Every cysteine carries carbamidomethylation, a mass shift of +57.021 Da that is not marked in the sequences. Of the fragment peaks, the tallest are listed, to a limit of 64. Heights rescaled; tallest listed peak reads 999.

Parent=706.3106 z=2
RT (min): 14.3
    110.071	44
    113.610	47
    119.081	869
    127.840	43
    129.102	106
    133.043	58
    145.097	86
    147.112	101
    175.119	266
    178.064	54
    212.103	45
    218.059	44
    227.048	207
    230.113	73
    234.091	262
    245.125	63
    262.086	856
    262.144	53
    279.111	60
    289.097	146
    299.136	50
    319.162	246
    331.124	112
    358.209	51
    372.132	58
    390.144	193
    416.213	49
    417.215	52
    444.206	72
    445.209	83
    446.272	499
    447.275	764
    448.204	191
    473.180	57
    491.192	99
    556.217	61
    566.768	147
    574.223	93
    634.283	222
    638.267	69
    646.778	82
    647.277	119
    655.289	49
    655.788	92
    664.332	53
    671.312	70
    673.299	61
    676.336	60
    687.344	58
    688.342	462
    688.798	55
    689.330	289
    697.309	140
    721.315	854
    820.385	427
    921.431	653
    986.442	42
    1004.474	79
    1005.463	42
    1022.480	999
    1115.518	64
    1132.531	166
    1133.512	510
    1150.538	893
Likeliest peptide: TCQTTVSWEGDK (0.99)
Modifications: only the fixed ones
Formula: C58H90N16O23S
Mass error: -1.3 ppm
Intensity explained: 61%
Bonds covered: 10 of 11
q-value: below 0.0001
Protein: Cellular retinoic acid-binding protein 1 (rbp5, A0A2U9AXT7)
Location: 85-96
Order taken from the database: G10-D11
Labelled peaks: {"y9": 1022.48, "y10": 1150.54, "b2": 262.09, "y6": 721.32, "y8": 921.43, "y10-NH3": 1133.51, "y7": 820.39, "a2": 234.09, "y3": 319.16, "y5": 634.28, "b3": 390.14, "y4": 448.20, "y10-H2O": 1132.53, "y10-H2O++": 566.77, "internal CQ": 289.10, "precursor-H2O++": 697.31, "y11-NH3++": 647.28, "y1-H2O": 129.10, "y1": 147.11, "b4": 491.19, "y11++": 655.79, "y11-H2O++": 646.78, "y9-H2O": 1004.47, "internal QT": 230.11, "b6-H2O": 673.30, "imm C(cam)": 133.04, "b3-H2O": 372.13, "b4-H2O": 473.18, "internal QT-H2O": 212.10}

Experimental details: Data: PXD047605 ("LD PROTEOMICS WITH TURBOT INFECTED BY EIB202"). The origin of the sample is Scophthalmus maximus. Protease used: trypsin. Spectra were recorded on Q Exactive HF using HCD fragmentation.